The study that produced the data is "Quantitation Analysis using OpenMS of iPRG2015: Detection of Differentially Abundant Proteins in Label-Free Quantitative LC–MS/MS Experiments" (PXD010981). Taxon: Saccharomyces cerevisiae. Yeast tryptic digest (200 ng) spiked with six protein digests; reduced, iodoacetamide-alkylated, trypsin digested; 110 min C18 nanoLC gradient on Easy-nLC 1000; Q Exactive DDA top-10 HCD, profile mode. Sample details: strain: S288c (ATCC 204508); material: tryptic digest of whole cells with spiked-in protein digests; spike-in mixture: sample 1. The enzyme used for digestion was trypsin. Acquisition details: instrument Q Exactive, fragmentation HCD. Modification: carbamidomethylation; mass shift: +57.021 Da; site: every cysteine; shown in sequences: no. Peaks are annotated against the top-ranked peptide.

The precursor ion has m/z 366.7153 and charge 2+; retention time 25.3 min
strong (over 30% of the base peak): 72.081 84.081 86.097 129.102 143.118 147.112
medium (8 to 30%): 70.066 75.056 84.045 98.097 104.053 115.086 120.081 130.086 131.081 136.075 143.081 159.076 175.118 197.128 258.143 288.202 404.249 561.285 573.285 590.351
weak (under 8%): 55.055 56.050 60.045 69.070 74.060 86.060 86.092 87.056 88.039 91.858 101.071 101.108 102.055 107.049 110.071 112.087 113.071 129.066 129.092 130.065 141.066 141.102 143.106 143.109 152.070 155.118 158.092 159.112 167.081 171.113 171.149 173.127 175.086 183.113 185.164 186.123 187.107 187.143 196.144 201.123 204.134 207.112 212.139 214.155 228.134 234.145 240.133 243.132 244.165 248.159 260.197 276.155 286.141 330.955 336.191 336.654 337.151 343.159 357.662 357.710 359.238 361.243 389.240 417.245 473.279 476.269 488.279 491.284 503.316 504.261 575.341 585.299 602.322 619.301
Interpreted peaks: 147.11 [y_1], 260.20 [y_2], 404.25 [y_4], 503.32 [y_5], 590.35 [y_6], 143.08 [b_2], 129.10 [y_1-H2O], 130.09 [y_1-NH3], 115.09 [a_2], 357.71 [p-H2O++], 240.13 [int. ASV-H2O], 258.14 [int. ASV], 60.05 [imm S], 72.08 [imm V], 84.08 [imm K-NH3], 86.10 [imm L/I], 101.11 [imm K]
Best hit: AASVGSLK
Estimated confidence: 95%
Mods: none; Formula: C31H57N9O11; Precursor mass error: -2.3 ppm; Share of listed intensity explained: 44%; Backbone bonds with an ion: 5 of 7; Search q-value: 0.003; Protein: Probable 26S proteasome regulatory subunit p28 (NAS6, P50086); Protein positions: 147-154; Organism: Saccharomyces cerevisiae; Precursor neutral mass: 731.416 Da; Order taken from the database: G5-S6